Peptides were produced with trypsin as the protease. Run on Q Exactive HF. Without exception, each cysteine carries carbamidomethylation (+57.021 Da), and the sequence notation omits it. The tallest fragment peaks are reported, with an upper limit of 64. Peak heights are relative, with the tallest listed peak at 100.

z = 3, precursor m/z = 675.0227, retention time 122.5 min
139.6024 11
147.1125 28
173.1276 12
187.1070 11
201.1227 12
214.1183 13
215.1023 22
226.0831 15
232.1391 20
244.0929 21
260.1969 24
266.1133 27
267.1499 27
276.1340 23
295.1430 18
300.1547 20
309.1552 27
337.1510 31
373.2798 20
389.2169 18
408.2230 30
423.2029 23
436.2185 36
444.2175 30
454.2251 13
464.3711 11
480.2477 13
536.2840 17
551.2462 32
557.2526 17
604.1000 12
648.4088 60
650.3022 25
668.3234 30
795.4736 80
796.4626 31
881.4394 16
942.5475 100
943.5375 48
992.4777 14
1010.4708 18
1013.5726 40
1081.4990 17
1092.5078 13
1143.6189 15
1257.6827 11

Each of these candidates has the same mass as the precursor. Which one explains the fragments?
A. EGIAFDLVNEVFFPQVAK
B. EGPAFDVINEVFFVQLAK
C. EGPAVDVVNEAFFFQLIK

Option C, EGPAVDVVNEAFFFQLIK. In terms of matched b and y ions, the counts are 2 for A, 1 for B and 12 for C.

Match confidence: 99%
Peak annotations: 147.1125 = y1, 260.1969 = y2, 373.2798 = y3, 648.4088 = y5, 795.4736 = y6, 942.5475 = y7, 1013.5726 = y8, 454.2251 = b5, 668.3234 = b7, 881.4394 = b9, 1010.4708 = b10, 1081.4990 = b11, 266.1133 = b3-H2O, 337.1510 = b4-H2O, 436.2185 = b5-H2O, 551.2462 = b6-H2O, 650.3022 = b7-H2O, 992.4777 = b10-H2O, 187.1070 = internal-VD-CO, 214.1183 = internal-VN, 215.1023 = internal-VD, 226.0831 = internal-NE-H2O, 244.0929 = internal-NE, 267.1499 = internal-FF-CO, 276.1340 = internal-FQ, 295.1430 = internal-FF, 389.2169 = internal-FQL, 423.2029 = internal-FFQ, 536.2840 = internal-FFQL